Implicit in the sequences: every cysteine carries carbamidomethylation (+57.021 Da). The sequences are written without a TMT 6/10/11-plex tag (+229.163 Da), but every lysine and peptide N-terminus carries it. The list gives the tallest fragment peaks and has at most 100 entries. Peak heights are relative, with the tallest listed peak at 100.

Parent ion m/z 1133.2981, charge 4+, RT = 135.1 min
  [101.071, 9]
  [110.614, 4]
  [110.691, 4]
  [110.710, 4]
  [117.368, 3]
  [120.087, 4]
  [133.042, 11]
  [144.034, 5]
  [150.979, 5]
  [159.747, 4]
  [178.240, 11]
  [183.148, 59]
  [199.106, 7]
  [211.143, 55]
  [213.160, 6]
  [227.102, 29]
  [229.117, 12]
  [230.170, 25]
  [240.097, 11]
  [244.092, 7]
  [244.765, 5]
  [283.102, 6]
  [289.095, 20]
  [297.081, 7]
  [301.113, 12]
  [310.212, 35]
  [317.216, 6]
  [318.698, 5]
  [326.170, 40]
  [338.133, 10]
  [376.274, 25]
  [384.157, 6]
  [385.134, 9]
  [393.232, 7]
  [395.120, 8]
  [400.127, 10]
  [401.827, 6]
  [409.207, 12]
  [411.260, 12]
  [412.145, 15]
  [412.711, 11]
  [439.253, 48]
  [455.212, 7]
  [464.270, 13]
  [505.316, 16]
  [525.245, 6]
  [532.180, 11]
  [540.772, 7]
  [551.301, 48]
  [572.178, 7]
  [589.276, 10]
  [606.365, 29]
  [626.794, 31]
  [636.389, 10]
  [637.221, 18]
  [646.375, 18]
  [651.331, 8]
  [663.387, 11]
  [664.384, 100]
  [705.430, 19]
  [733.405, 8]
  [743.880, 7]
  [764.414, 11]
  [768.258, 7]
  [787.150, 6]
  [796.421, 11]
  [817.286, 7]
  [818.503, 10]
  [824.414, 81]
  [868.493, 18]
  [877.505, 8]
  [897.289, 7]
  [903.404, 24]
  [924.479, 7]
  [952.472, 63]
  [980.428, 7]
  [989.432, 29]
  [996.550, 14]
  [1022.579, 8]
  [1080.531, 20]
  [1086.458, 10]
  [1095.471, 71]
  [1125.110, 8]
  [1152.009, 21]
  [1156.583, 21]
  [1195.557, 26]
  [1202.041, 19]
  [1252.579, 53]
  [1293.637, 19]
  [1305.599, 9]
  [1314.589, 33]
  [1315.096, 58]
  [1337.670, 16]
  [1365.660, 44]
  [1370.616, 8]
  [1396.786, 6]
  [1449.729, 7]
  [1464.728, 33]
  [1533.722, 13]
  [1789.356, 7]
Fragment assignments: 376.274: y1, 505.316: y2, 606.365: y3, 705.430: y4, 868.493: y5, 996.550: y6, 1156.583: y7, 1293.637: y8, 903.404: y12++, 989.432: y14++, 1095.471: y16++, 1152.009: y17++, 1314.589: y20++, 1533.722: y24++, 393.232: b1, 464.270: b2, 551.301: b3, 664.384: b4, 824.414: b5, 952.472: b6, 1080.531: b7, 1195.557: b8, 1252.579: b9, 1365.660: b10, 1464.728: b11, 980.428: y14-H2O++, 1086.458: y16-H2O++, 1305.599: y20-H2O++, 646.375: b4-H2O, 636.389: a4, 796.421: a5, 924.479: a6, 1337.670: a10, 183.148: int(PI-CO), 199.106: int(EP-CO), 211.143: int(PI), 213.160: int(LV), 227.102: int(EP), 229.117: int(VE), 244.092: int(QN[+0.9840]), 289.095: int(CQ), 301.113: int(QN[+0.9840]G), 310.212: int(LVP), 326.170: int(VEP), 385.134: int(PDGD), 439.253: int(PIVE), 455.212: int(VEPE), 532.180: int(CQQN[+0.9840]), 637.221: int(PDGDHD), 651.331: int(PEVLPD), 101.071: imm Q, 133.042: imm C(cam), 230.170: tag ion, 1315.096: y20++ isotope
Call: YASICQQN[+0.9840]GLVPIVEPEVLPDGDHDMEHCQYVTEK [high, 99%]
Chemical formula: C191[13C]8H307N47[15N]2O65S3
Intensity explained: 79%
Bonds covered: 24 of 34
Source protein: Fructose-bisphosphate aldolase (ALDOB, A0ABI7WN22)
Protein's organism: Felis catus
Measured neutral mass: 4529.163 Da
Order not fixed by the main ion series: P12-E15, P16-V18, P20-D21, G22-D23, H24-E27

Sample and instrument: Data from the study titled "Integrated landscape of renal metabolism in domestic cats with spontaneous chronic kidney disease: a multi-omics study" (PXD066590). The sample was taken from Felis catus. Recorded for this sample: material: kidney cortex. Protein cleavage by trypsin. Measured on Orbitrap Fusion Lumos.